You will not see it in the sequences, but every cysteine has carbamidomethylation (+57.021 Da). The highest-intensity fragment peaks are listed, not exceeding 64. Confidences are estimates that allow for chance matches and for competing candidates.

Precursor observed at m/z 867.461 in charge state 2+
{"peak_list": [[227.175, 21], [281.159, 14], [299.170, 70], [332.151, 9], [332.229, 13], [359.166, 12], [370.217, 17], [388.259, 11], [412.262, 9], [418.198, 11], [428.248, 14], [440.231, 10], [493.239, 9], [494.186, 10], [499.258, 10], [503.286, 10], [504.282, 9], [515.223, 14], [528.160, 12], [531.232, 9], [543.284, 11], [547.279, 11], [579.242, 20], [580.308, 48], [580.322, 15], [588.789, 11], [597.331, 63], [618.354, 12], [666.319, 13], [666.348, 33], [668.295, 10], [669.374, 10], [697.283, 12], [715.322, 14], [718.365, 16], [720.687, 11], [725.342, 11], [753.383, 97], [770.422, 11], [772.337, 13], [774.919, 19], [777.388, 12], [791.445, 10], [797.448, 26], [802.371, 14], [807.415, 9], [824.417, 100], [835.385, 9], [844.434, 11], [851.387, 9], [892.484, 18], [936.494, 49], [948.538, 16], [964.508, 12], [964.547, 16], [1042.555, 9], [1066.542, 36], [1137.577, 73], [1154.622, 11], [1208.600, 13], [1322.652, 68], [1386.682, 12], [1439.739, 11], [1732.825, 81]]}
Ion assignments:
388.259 → y3
503.286 → y4
666.348 → y5
753.383 → y6
824.417 → y7
1066.542 → y9
1137.577 → y10
1208.600 → y11
1322.652 → y12
718.365 → y13(2+)
774.919 → y14(2+)
299.170 → b3
412.262 → b4
597.331 → b6
281.159 → b3-18
580.308 → b6-17
892.484 → b9-18
964.508 → b10-17
227.175 → II internal
494.186 → SYDQ internal
Possible identities:
#1 NAIINAAELASYDQIK (99%)
Explained intensity: 54% | Backbone bonds with an ion: 11 of 15 | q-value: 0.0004 | Organism: Chlamydomonas reinhardtii | Residues whose order the peaks leave open: N1-A2, E8-L9, Q14-K16

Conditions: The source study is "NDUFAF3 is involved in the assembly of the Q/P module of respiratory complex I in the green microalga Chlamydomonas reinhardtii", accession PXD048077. Source organism: Chlamydomonas reinhardtii. The sample: material: purified mitochondria; extract: immunoprecipitation eluate. Proteins were cut into peptides with trypsin. Which instrument? Q Exactive.